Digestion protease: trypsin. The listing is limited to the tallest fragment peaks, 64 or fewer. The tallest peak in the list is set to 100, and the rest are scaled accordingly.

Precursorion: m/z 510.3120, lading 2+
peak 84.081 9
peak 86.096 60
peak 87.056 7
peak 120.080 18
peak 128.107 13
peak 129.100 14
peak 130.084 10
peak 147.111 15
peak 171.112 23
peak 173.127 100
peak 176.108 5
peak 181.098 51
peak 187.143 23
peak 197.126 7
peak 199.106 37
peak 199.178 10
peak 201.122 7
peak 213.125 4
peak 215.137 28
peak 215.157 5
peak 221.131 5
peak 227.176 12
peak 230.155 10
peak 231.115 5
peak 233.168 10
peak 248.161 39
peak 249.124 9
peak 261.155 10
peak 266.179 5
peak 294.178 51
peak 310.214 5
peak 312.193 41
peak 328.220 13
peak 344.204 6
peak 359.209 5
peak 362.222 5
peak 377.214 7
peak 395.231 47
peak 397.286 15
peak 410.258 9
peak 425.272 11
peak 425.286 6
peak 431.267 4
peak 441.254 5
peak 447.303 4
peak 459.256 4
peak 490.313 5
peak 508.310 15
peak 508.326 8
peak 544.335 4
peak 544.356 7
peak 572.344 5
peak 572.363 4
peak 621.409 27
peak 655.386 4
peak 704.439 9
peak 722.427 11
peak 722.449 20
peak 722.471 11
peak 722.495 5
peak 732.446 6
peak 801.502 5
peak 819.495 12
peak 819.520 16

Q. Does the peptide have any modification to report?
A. Modifications to report: none.

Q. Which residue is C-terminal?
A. K, that is, lysine.

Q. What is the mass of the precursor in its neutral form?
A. Taking the proton mass 1.00728 off the m/z and then multiplying by 2 gives 1018.609 Da.

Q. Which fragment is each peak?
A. {"y1": 147.111, "y2": 248.161, "y3": 395.231, "y4": 508.310, "y5": 621.409, "y6": 722.449, "y7": 819.495, "y7^2": 410.258, "b2": 201.122, "y1-17": 130.084, "y3-18": 377.214, "y6-18": 704.439, "y7-18": 801.502, "a2": 173.127, "int. PT-28": 171.112, "int. PT-18": 181.098, "int. TL-28": 187.143, "int. PT": 199.106, "int. TL": 215.137, "int. LL": 227.176, "int. FT-18": 231.115, "int. FT": 249.124, "int. IPT": 312.193, "int. PTLLF": 572.344, "immonium K-17": 84.081, "immonium L/I": 86.096, "immonium F": 120.080}

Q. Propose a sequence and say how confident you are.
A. SIPTLLFTK
Estimated probability: 99%
Not ruled out: nothing close

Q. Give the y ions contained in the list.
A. y1, y2, y3, y4, y5, y6 and y7.

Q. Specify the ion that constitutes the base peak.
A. Ion a2 is the peak at m/z 173.127: the first 2 residues (SI), charge 1+, minus CO.

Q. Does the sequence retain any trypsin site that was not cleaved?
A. Count: 0.

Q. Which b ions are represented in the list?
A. b2.